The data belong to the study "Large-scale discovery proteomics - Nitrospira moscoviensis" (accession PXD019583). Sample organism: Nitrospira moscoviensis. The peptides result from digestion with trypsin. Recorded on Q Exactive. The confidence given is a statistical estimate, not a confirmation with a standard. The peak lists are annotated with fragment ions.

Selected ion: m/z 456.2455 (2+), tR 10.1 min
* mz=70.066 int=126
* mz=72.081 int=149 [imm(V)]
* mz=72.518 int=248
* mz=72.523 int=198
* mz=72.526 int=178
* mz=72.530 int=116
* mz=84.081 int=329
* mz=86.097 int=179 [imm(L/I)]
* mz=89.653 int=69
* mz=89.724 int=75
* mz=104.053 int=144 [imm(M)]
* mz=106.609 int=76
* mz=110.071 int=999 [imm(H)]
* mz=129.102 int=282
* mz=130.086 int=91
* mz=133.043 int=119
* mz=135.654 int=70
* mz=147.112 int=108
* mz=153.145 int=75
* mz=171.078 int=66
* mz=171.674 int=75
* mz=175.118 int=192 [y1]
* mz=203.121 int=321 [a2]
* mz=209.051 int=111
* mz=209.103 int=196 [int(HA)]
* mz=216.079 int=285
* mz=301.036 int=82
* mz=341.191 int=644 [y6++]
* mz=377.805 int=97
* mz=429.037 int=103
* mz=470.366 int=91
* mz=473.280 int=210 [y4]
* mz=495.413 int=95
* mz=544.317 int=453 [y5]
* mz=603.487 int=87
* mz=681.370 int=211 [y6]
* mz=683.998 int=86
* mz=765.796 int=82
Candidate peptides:
* MVHALQGR, secure, 99%
Precursor error: -4.7 ppm
Cleavages seen: 4 of 7
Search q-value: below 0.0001
Protein match: Trehalose synthase (treT, A0A0K2GH21)
Location: 80-87